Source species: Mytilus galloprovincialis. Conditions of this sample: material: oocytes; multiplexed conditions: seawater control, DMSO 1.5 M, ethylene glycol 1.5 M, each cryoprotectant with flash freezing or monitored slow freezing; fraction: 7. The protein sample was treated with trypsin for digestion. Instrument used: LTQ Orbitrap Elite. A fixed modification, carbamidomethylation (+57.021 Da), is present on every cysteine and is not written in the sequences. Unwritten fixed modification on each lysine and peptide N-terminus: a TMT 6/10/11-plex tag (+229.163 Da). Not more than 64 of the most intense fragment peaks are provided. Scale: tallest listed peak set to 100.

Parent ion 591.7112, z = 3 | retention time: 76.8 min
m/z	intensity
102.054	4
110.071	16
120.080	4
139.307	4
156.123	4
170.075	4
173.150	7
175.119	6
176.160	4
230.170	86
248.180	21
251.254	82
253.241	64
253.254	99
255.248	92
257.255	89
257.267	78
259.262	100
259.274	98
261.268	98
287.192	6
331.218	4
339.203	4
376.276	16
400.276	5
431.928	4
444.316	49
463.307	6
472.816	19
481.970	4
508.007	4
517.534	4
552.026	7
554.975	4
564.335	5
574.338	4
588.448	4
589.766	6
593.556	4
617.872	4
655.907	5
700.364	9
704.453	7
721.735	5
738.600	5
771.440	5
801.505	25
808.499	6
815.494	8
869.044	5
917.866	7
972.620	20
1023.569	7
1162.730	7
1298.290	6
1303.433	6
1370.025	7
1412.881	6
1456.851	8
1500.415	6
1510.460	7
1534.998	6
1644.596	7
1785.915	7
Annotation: 376.276 y1+; 463.307 y2+; 704.453 y4+; 801.505 y5+; 287.192 b1+; 400.276 b2+; 972.620 b5+; 655.907 b8++; 574.338 y3-NH3+; 230.170 tag ion
Best candidate: GLSKQPIQSK
Assignment confidence: fairly confident, 90%
Formula: C71[13C]12H144N17[15N]3O21
Precursor error: -0.6 ppm
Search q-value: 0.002
Measured neutral mass: 1772.112 Da
Residues the ladder does not order: S3-Q5, I7-Q8